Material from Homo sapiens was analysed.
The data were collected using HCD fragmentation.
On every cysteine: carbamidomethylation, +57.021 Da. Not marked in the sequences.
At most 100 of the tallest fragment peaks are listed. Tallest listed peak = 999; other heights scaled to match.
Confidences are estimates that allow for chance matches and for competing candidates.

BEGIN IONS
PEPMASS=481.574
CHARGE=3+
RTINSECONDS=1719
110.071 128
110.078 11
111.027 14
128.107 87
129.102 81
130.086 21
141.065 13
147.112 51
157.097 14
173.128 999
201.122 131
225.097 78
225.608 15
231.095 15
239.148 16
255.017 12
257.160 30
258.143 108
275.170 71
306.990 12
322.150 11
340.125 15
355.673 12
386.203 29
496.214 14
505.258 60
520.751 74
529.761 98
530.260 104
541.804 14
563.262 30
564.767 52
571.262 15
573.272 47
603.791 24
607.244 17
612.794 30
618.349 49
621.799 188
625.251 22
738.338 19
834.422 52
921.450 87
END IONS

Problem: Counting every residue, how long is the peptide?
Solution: Residues: 13.

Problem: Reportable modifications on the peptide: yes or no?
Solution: No, there is none to report.

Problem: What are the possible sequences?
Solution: SIPSHSSELTEQK - high

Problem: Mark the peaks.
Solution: 110.07 H immonium; 129.10 y1-18; 130.09 y1-17; 147.11 y1; 173.13 a2; 201.12 b2; 225.10 int(SH); 231.10 int(TE); 257.16 y2-18; 258.14 y2-17; 275.17 y2; 322.15 int(PSH); 386.20 y3-18; 496.21 int(PSHSS); 505.26 y4; 520.75 y9-18^2; 529.76 y9^2; 530.26 y9^2 M+1; 564.77 y10-17^2; 573.27 y10^2; 612.79 y11-18^2; 618.35 y5; 621.80 y11^2; 625.25 int(PSHSSE); 834.42 y7; 921.45 y8

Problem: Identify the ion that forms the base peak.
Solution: m/z 173.128 is a2: the first 2 residues (SI), charge 1+, minus CO.

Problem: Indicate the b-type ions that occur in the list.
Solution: b2.